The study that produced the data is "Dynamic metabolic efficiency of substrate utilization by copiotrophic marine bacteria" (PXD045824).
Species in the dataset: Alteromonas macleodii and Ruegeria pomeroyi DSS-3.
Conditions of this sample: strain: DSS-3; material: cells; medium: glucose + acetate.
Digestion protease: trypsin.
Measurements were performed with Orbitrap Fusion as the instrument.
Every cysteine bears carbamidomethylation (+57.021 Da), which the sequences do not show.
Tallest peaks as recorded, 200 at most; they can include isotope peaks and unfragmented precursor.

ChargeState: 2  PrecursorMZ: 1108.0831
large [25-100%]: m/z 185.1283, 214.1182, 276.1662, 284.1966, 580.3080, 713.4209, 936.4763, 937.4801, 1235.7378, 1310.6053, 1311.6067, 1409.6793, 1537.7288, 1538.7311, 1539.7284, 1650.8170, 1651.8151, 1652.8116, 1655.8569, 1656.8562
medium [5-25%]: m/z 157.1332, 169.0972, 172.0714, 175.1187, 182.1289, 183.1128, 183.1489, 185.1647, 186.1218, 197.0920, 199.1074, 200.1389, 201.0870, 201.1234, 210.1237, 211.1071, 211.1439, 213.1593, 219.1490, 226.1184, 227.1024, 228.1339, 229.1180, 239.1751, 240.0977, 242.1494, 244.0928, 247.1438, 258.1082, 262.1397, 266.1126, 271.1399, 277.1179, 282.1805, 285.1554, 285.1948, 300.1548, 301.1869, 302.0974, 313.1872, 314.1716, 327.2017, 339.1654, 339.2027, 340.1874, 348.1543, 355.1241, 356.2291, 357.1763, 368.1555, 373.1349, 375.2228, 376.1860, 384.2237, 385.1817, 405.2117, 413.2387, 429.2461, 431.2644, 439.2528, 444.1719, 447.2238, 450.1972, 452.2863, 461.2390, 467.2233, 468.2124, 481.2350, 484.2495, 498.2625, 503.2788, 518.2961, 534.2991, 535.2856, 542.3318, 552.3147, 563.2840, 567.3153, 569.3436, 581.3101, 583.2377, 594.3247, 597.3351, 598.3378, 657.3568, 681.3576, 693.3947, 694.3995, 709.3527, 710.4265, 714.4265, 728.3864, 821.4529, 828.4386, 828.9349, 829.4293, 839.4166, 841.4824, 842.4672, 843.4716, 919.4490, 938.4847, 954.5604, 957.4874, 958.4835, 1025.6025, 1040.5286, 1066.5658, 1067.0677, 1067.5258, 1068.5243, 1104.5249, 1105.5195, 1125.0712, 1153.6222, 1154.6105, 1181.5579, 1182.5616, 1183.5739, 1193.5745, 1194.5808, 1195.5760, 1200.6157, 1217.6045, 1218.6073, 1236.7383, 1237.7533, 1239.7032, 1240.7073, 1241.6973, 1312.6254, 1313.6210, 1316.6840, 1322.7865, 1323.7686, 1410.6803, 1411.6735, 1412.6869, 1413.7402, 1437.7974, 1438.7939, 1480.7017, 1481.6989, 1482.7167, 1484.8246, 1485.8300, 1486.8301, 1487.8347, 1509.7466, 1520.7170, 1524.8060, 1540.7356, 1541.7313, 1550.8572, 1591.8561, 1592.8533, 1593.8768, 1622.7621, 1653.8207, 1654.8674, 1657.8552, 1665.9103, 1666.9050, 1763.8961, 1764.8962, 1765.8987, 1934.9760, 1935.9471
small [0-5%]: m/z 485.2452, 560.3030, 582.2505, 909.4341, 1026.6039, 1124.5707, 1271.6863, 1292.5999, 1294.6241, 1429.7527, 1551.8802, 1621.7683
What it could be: {"ALVFEPELVLM[Oxidation]DEPLGALDK": "99%"}
Modified residues: oxidation on M11
Elemental formula: C101H163N21O32S
Error: +1.0 ppm
Share of listed intensity explained: 16%
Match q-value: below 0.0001
Measured neutral mass: 2214.152 Da
Interpreted peaks:
y15	1655.86
b2	185.13
b3	284.20
y7	713.42
y15 13C	1656.86
y15-CH4SO	1591.86
y15-CH4SO 13C	1592.85
y11	1217.60
y8	842.47
y15++	828.44
y11 13C	1218.61
y7 13C	714.43
a2	157.13
y10	1104.52
y15 13C2	1657.86
y12	1316.68
y5	503.28
y9	957.49
y15++ 13C	828.93
b6	657.36
y10-CH4SO	1040.53
y10 13C	1105.52
y2	262.14
y8 13C	843.47
b4	431.26
y3	375.22
y15++ 13C2	829.43
y9 13C	958.48
b5	560.30
y13	1429.75